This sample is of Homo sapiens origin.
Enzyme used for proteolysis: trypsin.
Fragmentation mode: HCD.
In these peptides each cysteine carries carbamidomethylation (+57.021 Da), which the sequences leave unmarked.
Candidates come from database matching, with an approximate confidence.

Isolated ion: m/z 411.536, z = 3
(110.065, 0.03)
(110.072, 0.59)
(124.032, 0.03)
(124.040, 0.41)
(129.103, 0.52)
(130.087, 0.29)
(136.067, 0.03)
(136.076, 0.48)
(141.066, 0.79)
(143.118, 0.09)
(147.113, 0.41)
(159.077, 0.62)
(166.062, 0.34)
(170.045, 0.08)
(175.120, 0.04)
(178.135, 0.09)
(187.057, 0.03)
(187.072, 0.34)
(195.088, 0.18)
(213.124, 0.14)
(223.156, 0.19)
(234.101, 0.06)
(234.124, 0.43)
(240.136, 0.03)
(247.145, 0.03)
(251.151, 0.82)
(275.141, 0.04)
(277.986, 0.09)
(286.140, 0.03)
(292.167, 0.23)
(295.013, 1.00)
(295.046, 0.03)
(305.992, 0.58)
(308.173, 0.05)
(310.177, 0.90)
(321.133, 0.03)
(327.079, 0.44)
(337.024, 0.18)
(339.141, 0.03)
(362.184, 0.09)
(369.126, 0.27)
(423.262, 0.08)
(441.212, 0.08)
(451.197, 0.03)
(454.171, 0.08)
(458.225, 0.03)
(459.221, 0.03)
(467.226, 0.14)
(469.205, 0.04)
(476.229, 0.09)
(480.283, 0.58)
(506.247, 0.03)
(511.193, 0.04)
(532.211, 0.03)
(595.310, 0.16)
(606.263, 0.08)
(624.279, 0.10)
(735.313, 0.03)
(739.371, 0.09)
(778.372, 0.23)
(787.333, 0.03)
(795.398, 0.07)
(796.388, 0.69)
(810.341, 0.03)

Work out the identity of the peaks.
110.072 = H immonium, 129.103 = y1-18, 130.087 = y1-17, 136.076 = Y immonium, 147.113 = y1, 159.077 = a2, 187.072 = b2, 195.088 = internal HG, 223.156 = internal IH-28, 251.151 = internal IH, 286.140 = internal N[+0.9840]GI, 292.167 = y2-18, 308.173 = internal IHG, 310.177 = y2, 339.141 = internal HGGS, 423.262 = y3, 458.225 = y9-18^2+, 467.226 = y9^2+, 476.229 = b5-18, 480.283 = y4, 595.310 = y5, 735.313 = b8-18, 739.371 = y7, 778.372 = y8-18, 796.388 = y8, 810.341 = b9

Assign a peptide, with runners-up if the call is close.
GEIHGGSN[+0.9840]GIYK, probability 99%

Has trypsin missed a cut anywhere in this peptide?
No.

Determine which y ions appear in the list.
y1, y2, y3, y4, y5, y7, y8 and y9.